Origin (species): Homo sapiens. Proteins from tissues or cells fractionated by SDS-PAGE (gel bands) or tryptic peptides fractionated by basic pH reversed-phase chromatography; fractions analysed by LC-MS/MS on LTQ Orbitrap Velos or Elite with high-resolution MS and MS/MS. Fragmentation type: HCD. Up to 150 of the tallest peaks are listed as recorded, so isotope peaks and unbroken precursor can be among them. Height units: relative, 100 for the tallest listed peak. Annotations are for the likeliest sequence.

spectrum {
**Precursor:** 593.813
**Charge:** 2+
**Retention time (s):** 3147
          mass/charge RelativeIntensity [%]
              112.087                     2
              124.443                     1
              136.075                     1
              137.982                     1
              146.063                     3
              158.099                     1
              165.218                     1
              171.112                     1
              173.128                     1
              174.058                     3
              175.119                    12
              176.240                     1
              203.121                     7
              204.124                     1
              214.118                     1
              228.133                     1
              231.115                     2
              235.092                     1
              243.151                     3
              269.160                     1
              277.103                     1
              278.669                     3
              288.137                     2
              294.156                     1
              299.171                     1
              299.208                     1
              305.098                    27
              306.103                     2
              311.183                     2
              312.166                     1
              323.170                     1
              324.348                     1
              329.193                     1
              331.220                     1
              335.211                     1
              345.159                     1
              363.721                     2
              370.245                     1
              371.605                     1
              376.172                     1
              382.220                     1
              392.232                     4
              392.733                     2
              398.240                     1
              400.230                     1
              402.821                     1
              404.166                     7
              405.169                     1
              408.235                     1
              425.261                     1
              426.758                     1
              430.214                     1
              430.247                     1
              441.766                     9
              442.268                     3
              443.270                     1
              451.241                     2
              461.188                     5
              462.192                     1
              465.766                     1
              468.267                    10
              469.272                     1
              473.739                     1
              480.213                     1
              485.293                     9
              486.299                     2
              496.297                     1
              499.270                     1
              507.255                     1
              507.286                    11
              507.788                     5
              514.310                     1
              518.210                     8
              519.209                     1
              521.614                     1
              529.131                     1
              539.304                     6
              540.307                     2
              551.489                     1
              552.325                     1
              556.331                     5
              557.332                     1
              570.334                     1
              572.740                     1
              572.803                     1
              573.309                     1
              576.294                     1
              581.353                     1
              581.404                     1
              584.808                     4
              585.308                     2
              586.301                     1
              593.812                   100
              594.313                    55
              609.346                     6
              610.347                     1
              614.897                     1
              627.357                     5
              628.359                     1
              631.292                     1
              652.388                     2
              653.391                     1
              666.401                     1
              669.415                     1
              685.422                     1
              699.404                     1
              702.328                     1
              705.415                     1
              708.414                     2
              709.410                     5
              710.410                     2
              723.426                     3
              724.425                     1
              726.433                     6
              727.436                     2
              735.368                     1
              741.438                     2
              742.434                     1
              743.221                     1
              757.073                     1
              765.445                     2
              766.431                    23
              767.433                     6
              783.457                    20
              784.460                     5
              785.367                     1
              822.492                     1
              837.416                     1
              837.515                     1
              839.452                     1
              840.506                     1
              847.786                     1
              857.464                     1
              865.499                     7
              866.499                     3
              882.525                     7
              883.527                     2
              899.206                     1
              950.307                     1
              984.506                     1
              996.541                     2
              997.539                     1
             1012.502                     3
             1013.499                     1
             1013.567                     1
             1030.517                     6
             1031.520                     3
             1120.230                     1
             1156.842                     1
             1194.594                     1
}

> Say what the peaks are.
y1 = 175.119; y2 = 331.220; y4 = 485.293; y5 = 556.331; y5(2+) = 278.669; y6 = 669.415; y6(2+) = 335.211; y7 = 726.433; y7(2+) = 363.721; y8 = 783.457; y8(2+) = 392.232; y9 = 882.525; y9(2+) = 441.766; y10 = 1013.567; y10(2+) = 507.286; b1 = 174.058; b2 = 305.098; b3 = 404.166; b4 = 461.188; b5 = 518.210; b6 = 631.292; b7 = 702.328; b10 = 1012.502; y4-NH3 = 468.267; y5-NH3 = 539.304; y6-NH3 = 652.388; y7-NH3 = 709.410; y8-NH3 = 766.431; y9-NH3 = 865.499; y10-NH3 = 996.541; a1 = 146.063; a2 = 277.103; a3 = 376.172; a10 = 984.506; prec-H2O(2+) = 584.808; prec(2+) = 593.812; int(GL) = 171.112; int(MV-CO) = 203.121; int(VGG) = 214.118; int(GGL) = 228.133; int(MV) = 231.115; int(MVG) = 288.137; int(GGLA) = 299.171; int(PGR) = 311.183; int(MVGG) = 345.159; int(APGR) = 382.220; Imm-R-NH3 = 112.087; int(MV-CO) iso1 = 204.124; b2 iso1 = 306.103; y8(2+) iso1 = 392.733; b3 iso1 = 405.169; y9(2+) iso1 = 442.268; b4 iso1 = 462.192; y4-NH3 iso1 = 469.272; y4 iso1 = 486.299; y10(2+) iso1 = 507.788; b5 iso1 = 519.209; y5-NH3 iso1 = 540.307; y5 iso1 = 557.332; prec-H2O(2+) iso1 = 585.308; prec(2+) iso1 = 594.313; y6-NH3 iso1 = 653.391; y7-NH3 iso1 = 710.410; y7 iso1 = 727.436; y8-NH3 iso1 = 767.433; y8 iso1 = 784.460; y9-NH3 iso1 = 866.499; y9 iso1 = 883.527; y10-NH3 iso1 = 997.539; b10 iso1 = 1013.499

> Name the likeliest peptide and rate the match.
(+42.01)-MMVGGLAPGRR
P(correct): 0.99